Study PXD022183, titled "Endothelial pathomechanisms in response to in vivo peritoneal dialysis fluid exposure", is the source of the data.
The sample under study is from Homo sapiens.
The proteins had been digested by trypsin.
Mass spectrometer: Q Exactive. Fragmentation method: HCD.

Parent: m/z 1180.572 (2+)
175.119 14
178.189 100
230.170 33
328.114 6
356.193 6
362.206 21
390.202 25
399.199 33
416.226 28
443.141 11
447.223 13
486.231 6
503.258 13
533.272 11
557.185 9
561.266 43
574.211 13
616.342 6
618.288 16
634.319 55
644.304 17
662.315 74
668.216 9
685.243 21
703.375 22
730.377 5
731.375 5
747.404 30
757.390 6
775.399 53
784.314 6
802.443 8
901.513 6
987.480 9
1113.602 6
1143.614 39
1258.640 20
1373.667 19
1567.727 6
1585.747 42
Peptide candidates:
- (+229.16)-C(+57.02)GNTIPDDDNQVVSLSPGSR	99%
Calculated mass: 2359.1277 Da | Intensity explained: 81% | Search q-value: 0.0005 | Species: Homo sapiens
Identified fragments: y(1) 175.119 | cleaved tag 230.170 | internal PDD 328.114 | a(1) 362.206 | b(1) 390.202 | y(4)-NH3 399.199 | y(4) 416.226 | internal PDDD 443.141 | b(2) 447.223 | y(5)-NH3 486.231 | y(5) 503.258 | a(3) 533.272 | internal PDDDN 557.185 | b(3) 561.266 | y(6) 616.342 | a(4) 634.319 | b(4)-H2O 644.304 | b(4) 662.315 | internal PDDDNQ 685.243 | y(7) 703.375 | a(5) 747.404 | b(5)-H2O 757.390 | b(5) 775.399 | y(8) 802.443 | y(9) 901.513 | b(7) 987.480 | y(11) 1143.614 | y(12) 1258.640 | y(13) 1373.667 | y(15)-H2O 1567.727 | y(15) 1585.747